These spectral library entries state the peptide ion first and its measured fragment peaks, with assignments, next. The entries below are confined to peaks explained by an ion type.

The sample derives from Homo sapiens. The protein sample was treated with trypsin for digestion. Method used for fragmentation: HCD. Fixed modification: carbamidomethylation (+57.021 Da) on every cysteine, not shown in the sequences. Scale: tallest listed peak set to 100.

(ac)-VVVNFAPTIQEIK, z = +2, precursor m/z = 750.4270
(120.08 28) (imm(F));
(129.10 16) (y1-H2O);
(130.09 9) (y1-NH3);
(142.09 6) (b1);
(147.11 18) (y1);
(169.10 7) (int(AP));
(171.15 12) (int(VV-CO));
(199.11 9) (int(PT));
(199.14 8) (int(VV));
(214.12 19) (int(VN));
(234.12 6) (int(NF-CO));
(241.15 100) (b2);
(258.11 5) (int(QE));
(260.20 7) (y2);
(262.12 10) (int(NF));
(312.23 6) (a3);
(313.19 18) (int(VVN));
(316.16 6) (int(FAP));
(333.16 9) (int(NFA));
(340.22 28) (b3);
(361.19 8) (int(VNF));
(371.19 5) (int(IQE));
(430.21 6) (int(NFAP));
(440.25 9) (int(PTIQ));
(454.26 9) (b4);
(499.29 6) (y4-H2O);
(500.27 6) (y4-NH3);
(517.30 11) (y4);
(569.29 18) (int(PTIQE));
(601.34 14) (b5);
(630.38 6) (y5);
(682.37 8) (int(PTIQEI));
(828.48 55) (y7);
(899.52 24) (y8);
(1046.59 16) (y9);
(1160.63 14) (y10)
Posterior probability: 99%

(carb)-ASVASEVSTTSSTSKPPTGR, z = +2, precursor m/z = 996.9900
(175.12 17) (y1);
(283.14 21) (b3-H2O);
(301.15 33) (b3);
(372.19 35) (b4);
(430.24 4) (y4);
(441.21 6) (b5-H2O);
(459.22 11) (b5);
(527.29 100) (y5);
(570.25 18) (b6-H2O);
(588.26 4) (b6);
(687.34 14) (b7);
(742.43 4) (y7);
(846.92 5) (y17 2+);
(930.50 6) (y9);
(939.98 5) (y19 2+);
(958.45 11) (b10-H2O);
(1017.54 17) (y10);
(1118.60 15) (y11);
(1219.64 16) (y12);
(1306.66 46) (y13);
(1405.73 14) (y14);
(1621.82 18) (y16)
Posterior probability: 99%

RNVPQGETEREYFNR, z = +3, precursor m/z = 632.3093
(120.08 11) (imm(F));
(136.08 9) (imm(Y));
(157.11 12) (y1-H2O);
(175.12 37) (y1);
(254.12 5) (b2-NH3);
(271.15 5) (b2);
(272.14 9) (y2-NH3);
(342.23 10) (a3);
(370.22 32) (b3);
(436.23 9) (y3);
(442.72 19) (y6 2+);
(557.77 35) (y8 2+);
(584.30 8) (b10 2+);
(599.30 12) (y4);
(626.30 16) (precursor-H2O 3+);
(626.64 100) (precursor-NH3 3+);
(648.82 14) (b11 2+);
(652.36 9) (b6);
(728.34 18) (y5);
(730.35 14) (b12 2+);
(753.40 7) (a7);
(754.84 6) (y12-NH3 2+);
(763.35 27) (y12 2+);
(781.40 26) (b7);
(803.89 11) (b13 2+);
(812.89 14) (y13 2+);
(852.39 7) (b14-NH3 2+);
(860.91 28) (b14 2+);
(861.41 38) (y14-NH3 2+);
(867.41 8) (y6-NH3);
(869.91 37) (y14 2+);
(996.45 7) (y7-NH3);
(1011.49 12) (b9);
(1097.50 8) (y8-NH3)
Posterior probability: 99%